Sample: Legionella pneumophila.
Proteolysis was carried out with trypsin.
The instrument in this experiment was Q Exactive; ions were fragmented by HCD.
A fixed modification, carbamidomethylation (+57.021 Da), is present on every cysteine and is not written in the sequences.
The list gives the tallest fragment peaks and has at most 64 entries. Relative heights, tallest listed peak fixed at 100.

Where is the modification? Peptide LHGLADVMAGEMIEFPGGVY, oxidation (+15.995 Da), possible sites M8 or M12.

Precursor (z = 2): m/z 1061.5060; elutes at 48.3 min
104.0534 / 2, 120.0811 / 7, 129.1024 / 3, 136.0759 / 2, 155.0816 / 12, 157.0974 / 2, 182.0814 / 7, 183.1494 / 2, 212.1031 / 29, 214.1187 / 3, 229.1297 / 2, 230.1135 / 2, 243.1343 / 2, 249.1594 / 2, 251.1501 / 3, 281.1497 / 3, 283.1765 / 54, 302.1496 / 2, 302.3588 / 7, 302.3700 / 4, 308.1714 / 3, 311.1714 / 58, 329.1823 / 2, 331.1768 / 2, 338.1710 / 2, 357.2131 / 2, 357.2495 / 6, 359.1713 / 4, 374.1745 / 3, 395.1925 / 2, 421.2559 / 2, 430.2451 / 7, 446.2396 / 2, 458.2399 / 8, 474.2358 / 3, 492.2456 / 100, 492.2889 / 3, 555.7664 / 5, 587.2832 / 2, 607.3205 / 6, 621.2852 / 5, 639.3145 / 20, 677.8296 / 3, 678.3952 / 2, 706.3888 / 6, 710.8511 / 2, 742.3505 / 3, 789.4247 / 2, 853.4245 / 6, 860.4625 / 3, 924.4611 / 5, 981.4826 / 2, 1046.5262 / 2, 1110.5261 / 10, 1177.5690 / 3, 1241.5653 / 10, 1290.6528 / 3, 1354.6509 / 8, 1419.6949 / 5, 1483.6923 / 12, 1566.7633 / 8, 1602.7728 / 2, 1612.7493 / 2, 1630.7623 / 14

A modification at M8 accounts for b11++ at 555.7664, b8+ at 853.4245 and b11+ at 1110.5261, whereas one at M12 does not. The site turns out to be M8: LHGLADVM[+15.9949]AGEMIEFPGGVY.

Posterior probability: 0.99
Annotated peaks: 492.2456: y5+, 311.1714: internal PGGV, 212.1031: internal PGG, 639.3145: y6+, 1630.7623: b15+, 155.0816: internal PG, 1483.6923: b14+, 1110.5261: b11+, 1241.5653: b12+, 1354.6509: b13+, 1566.7633: b15-CH4SO+, 120.0811: imm F, 182.0814: y1+, 706.3888: b7+, 853.4245: b8+, 607.3205: b6+, 1419.6949: b14-CH4SO+, 621.2852: b12++, 555.7664: b11++, 924.4611: b9+, 359.1713: internal FPGG, 492.2889: b5+, 129.1024: internal GV-CO, 214.1187: internal GGV, 251.1501: b2+, 281.1497: y2+, 1177.5690: b12-CH4SO+, 1290.6528: b13-CH4SO+, 374.1745: internal EMI, 308.1714: b3+, 742.3505: b14++, 860.4625: b9-CH4SO+, 677.8296: b13++, 1046.5262: b11-CH4SO+, 243.1343: internal IE, 338.1710: y3+, 157.0974: internal GV, 136.0759: imm Y, 302.1496: internal FPG, 981.4826: b10+, 1602.7728: a15+, 678.3952: a7+, 104.0534: imm M, 789.4247: b8-CH4SO+, 395.1925: y4+, 421.2559: b4+, 1612.7493: b15-H2O+